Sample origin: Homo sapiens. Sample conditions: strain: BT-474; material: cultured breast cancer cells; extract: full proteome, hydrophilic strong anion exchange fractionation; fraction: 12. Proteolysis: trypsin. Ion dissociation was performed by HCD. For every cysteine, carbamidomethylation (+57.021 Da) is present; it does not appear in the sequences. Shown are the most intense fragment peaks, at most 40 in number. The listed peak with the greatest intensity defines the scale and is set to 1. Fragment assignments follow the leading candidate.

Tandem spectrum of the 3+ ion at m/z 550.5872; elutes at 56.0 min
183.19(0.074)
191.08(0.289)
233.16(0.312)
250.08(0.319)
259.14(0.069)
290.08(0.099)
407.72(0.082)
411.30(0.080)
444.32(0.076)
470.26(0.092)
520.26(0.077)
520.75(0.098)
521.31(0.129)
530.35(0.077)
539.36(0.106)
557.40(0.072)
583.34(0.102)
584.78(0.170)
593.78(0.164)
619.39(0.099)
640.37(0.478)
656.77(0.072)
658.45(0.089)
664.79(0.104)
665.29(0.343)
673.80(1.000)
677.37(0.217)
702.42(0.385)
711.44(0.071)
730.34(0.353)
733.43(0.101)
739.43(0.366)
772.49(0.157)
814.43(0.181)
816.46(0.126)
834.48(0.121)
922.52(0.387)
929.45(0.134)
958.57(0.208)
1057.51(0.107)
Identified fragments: b1 = 191.08, internal-CE = 290.08, y6 2+ = 407.72, y8-H2O 2+ = 520.26, y8-NH3 2+ = 520.75, y9-H2O 2+ = 584.78, y9 2+ = 593.78, y10-H2O 2+ = 664.79, y10-NH3 2+ = 665.29, y10 2+ = 673.80, y5 = 677.37, y11 2+ = 730.34, y6 = 814.43, y7 = 929.45, y8 = 1057.51
Candidate peptides:
#1 [+43.0058]-FICEQDHQNFLR (almost certain)
Mods: carbamylation on the N-terminus
Elemental formula: C71H104N22O22S
Monoisotopic mass: 1648.7416 Da
Mass error: -1.1 ppm
Explained intensity: 45%
Bonds covered: 7 of 11
Protein: Heat shock protein 105 kDa (HSPH1, Q92598)
Position in protein: 656-667
Species: Homo sapiens
Neutral mass: 1648.740 Da
Order not fixed by the main ion series: Q8-R12